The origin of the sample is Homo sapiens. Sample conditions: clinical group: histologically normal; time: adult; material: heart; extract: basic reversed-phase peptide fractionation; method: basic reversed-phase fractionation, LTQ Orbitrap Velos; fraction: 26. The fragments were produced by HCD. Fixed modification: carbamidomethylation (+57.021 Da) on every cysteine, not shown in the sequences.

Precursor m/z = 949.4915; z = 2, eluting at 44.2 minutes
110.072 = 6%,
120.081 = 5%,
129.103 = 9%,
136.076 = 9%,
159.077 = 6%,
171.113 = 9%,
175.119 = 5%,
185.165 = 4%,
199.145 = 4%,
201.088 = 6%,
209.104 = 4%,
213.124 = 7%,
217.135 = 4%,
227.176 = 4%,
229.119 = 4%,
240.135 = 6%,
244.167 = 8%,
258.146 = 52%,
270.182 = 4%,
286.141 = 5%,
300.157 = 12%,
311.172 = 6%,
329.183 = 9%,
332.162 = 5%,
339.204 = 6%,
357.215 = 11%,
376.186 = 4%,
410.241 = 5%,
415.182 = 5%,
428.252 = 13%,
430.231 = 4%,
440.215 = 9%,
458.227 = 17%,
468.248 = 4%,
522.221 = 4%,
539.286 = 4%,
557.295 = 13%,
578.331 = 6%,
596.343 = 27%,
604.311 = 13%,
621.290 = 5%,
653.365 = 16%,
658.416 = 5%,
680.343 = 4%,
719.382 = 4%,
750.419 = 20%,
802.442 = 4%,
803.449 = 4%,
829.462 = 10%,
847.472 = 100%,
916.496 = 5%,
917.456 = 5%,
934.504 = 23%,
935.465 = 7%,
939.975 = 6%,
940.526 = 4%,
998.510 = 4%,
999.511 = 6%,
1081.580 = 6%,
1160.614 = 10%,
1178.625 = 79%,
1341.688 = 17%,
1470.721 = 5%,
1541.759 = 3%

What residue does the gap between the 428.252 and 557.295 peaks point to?
The gap amounts to 129.043; the matching residue is glutamate (E) at residue mass 129.043.

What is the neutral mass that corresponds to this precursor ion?
Using (m/z − 1.00728) × 2, the mass is 1896.968 Da.

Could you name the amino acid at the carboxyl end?
Lysine (K).

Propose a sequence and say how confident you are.
* SAVVAEYPFSPPGPPGTPK (confidence 0.99)

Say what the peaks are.
847.472,y9
1178.625,y12
258.146,b3
596.343,y6
934.504,y10
750.419,y8
1341.688,y13
653.365,y7
428.252,b5
557.295,b6
300.157,int(VAE)
357.215,b4
829.462,y9-H2O
1160.614,y12-H2O
129.103,y1-H2O
136.076,imm(Y)
171.113,int(AV)
244.167,y2
578.331,y6-H2O
339.204,b4-H2O
159.077,b2
1081.580,y11
240.135,b3-H2O
201.088,int(AE)
410.241,b5-H2O
120.081,imm(F)
1470.721,y14
916.496,y10-H2O
332.162,int(PFS)
270.182,int(AVV)
539.286,b6-H2O
199.145,int(VV)
1541.759,y15

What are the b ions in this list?
b2, b3, b4, b5 and b6.

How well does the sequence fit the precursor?
The m/z calculates to 949.4884, so the error is +3.3 ppm.

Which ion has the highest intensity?
The peak at m/z 847.472 belongs to y9, i.e. the last 9 residues (PPGPPGTPK), charge 1+.

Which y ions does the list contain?
y2, y6, y7, y8, y9, y10, y11, y12, y13, y14 and y15.